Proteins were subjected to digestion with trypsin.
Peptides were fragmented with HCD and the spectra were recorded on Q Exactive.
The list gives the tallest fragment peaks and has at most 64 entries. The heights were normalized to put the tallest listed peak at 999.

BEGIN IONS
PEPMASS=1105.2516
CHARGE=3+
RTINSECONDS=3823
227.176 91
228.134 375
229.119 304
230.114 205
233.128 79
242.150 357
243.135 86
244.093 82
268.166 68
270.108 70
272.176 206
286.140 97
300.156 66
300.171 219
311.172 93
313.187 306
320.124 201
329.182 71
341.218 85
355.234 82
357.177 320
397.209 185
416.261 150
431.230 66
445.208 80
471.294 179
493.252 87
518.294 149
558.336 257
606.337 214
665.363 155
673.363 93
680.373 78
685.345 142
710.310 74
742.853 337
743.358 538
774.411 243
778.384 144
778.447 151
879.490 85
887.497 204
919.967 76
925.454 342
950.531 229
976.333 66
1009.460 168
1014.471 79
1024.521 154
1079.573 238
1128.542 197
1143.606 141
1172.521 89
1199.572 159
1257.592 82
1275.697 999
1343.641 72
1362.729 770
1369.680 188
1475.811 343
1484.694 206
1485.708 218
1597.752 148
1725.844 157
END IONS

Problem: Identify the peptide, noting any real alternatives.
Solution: VNVYLADHDTAGLDIQILSPVEATLFTLER
ID confidence: confident

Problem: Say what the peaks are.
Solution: y11 (1275.697); y12 (1362.729); b14++ isotope (743.358); internal IQ (242.150); y13 (1475.811); b14++ (742.853); internal DIQ (357.177); b3 (313.187); internal LD (229.119); y9 (1079.573); y8 (950.531); b14 isotope (1485.708); b14 (1484.694); internal TAG (230.114); b10 (1128.542); b13 (1369.680); internal PVEA (397.209); b11 (1199.572); b16 (1725.844); y5 (665.363); y6 (778.447); y4 (518.294); b13++ (685.345); internal GLD (286.140); internal IL (227.176); internal LE (243.135); y7 (879.490); internal IQI (355.234); b17++ (919.967); internal LAD (300.156)